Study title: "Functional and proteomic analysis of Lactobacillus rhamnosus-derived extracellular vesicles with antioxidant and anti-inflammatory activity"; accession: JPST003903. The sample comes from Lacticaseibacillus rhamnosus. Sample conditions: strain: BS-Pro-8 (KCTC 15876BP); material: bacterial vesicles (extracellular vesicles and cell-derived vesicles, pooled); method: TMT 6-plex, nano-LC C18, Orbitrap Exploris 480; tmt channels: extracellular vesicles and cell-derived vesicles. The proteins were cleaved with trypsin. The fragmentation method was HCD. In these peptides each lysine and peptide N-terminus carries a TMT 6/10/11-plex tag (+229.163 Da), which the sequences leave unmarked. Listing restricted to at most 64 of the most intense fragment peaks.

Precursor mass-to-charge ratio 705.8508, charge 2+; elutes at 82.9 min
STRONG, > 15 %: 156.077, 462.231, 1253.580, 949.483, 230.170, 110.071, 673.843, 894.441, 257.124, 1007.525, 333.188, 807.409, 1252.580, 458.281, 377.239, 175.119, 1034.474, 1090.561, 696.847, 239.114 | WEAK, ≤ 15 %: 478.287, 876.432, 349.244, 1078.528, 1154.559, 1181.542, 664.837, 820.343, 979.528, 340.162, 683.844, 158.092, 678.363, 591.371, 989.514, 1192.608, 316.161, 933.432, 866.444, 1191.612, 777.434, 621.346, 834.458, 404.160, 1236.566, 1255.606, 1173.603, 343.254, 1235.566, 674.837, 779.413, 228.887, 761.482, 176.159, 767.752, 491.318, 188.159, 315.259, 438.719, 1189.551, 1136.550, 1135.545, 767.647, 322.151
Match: FTLDAGDEGTR
Certainty: 0.90
PTMs: only the fixed ones
Calculated mass: 1409.6990 Da
Matched intensity: 36%
Observed mass: 1409.687 Da
Marked peaks:
y(1)-NH3: 158.092
y(1): 175.119
whole tag: 230.170
y(3)-NH3: 316.161
y(3): 333.188
a(1): 349.244
b(1): 377.239
y(4): 462.231
b(2): 478.287
b(3): 591.371
prec-H2O++: 696.847
b(5): 777.434
y(8): 820.343
b(6): 834.458
y(9): 933.432
b(7): 949.483
y(10): 1034.474
b(8): 1078.528
b(9): 1135.545
b(9) M+1: 1136.550